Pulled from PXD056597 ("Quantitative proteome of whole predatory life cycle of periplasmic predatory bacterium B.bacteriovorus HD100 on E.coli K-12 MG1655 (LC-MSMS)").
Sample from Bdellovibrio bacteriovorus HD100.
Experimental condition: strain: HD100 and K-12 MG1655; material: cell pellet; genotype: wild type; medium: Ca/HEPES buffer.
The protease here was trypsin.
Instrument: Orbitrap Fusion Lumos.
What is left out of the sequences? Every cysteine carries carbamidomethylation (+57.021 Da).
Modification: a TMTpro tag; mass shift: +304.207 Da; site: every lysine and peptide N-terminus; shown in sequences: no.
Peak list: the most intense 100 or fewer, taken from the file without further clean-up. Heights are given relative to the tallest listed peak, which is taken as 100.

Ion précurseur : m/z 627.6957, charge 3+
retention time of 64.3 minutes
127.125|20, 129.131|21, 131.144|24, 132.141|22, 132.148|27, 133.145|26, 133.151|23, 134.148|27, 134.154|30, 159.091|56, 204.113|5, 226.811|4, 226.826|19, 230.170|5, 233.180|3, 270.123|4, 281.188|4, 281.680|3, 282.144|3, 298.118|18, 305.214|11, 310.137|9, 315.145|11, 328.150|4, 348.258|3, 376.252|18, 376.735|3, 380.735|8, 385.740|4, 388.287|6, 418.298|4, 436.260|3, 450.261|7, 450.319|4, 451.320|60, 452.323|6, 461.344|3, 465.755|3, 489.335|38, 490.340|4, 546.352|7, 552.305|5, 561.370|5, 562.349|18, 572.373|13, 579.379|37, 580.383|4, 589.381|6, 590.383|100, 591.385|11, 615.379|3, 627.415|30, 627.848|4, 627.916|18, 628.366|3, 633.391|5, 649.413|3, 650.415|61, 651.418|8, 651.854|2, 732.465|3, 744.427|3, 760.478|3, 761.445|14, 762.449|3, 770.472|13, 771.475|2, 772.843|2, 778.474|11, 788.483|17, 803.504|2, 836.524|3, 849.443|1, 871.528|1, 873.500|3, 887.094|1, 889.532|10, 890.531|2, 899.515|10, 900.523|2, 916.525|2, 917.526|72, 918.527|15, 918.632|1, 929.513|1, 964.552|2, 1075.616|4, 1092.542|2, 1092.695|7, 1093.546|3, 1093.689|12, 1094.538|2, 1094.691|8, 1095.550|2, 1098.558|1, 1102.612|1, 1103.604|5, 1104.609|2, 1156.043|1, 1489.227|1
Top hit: ALTPTEWQAQK (confident, 99%)
Mods: only the fixed ones
Mass error: -0.0 ppm
Matched intensity: 78%
Backbone bonds with an ion: 9 of 10
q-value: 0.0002
From protein: BolA-like protein (bolA, Q6MND0)
Position in protein: 80-90
Taxon: Bdellovibrio bacteriovorus
Observed mass: 1880.065 Da
Residues whose order the peaks leave open: P4-T5
Matched peaks: y1 at 451.32 | y2 at 579.38 | y3 at 650.42 | y4 at 778.47 | y5 at 964.55 | b1 at 376.25 | b2 at 489.34 | b3 at 590.38 | b5 at 788.48 | b6 at 917.53 | b7 at 1103.60 | y2-H2O at 561.37 | y2-NH3 at 562.35 | y2-NH3++ at 281.68 | y3-NH3 at 633.39 | y4-NH3 at 761.45 | b3-H2O at 572.37 | b5-H2O at 770.47 | b6-H2O at 899.52 | a1 at 348.26 | a2 at 461.34 | a6 at 889.53 | a7 at 1075.62 | internal-PTE-H2O at 310.14 | internal-WQ at 315.15 | internal-PTE at 328.15 | Imm-W at 159.09 | intact tag at 305.21 | tag reporter at 127.13 | tag reporter at 129.13 | tag reporter at 131.14 | tag reporter at 132.14 | tag reporter at 132.15 | tag reporter at 133.15 | tag reporter at 133.15 | tag reporter at 134.15 | tag reporter at 134.15 | y1 iso1 at 452.32 | b2 iso1 at 490.34 | y2 iso1 at 580.38 | b3 iso1 at 591.39 | y3 iso1 at 651.42 | y4-NH3 iso1 at 762.45 | b5-H2O iso1 at 771.48 | a6 iso1 at 890.53 | b6-H2O iso1 at 900.52 | b6 iso1 at 918.53 | b7 iso1 at 1104.61